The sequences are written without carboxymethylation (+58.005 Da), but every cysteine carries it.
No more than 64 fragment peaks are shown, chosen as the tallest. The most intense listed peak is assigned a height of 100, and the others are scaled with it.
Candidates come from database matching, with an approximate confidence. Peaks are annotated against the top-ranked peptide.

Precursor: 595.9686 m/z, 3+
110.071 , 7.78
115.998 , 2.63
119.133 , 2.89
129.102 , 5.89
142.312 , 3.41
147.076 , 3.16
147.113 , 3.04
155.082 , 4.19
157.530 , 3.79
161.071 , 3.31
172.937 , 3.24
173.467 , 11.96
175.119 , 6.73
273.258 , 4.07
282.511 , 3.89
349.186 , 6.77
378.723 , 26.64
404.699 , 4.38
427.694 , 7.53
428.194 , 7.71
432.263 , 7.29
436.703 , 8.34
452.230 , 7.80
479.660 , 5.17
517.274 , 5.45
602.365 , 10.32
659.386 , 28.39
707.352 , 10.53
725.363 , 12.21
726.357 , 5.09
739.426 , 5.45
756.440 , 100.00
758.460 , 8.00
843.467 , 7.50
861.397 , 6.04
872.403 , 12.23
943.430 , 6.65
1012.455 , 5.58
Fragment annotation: 110.07 [immonium H]; 155.08 [internal-PG]; 175.12 [y_1]; 378.72 [y_8²⁺]; 427.69 [b_8-H2O²⁺]; 428.19 [b_8-NH3²⁺]; 432.26 [y_4]; 436.70 [b_8²⁺]; 452.23 [b_4]; 602.37 [y_6]; 659.39 [y_7]; 707.35 [b_7-H2O]; 725.36 [b_7]; 739.43 [y_8-NH3]; 756.44 [y_8]; 843.47 [y_9]; 872.40 [b_8]; 943.43 [b_9]; 1012.46 [b_10-H2O]
Best candidate: SNIHSSVM(+15.99)ASPGGLSAVR (99%)
Elemental formula: C73H124N24O26S
Calculated monoisotopic mass: 1784.8839 Da
Precursor mass error: +0.0 ppm
Intensity explained: 75%
Bonds covered: 9 of 17
Taxon: Homo sapiens
Neutral mass: 1784.884 Da
Order taken from the database: S1-H4, S5-V7, G13-L14, S15-V17

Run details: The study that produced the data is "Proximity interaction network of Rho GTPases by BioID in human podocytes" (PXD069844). Source organism: Homo sapiens. Recorded for this sample: material: immortalized podocytes, streptavidin pulldown. Cleaved with trypsin. The experiment used Orbitrap Fusion as its mass spectrometer.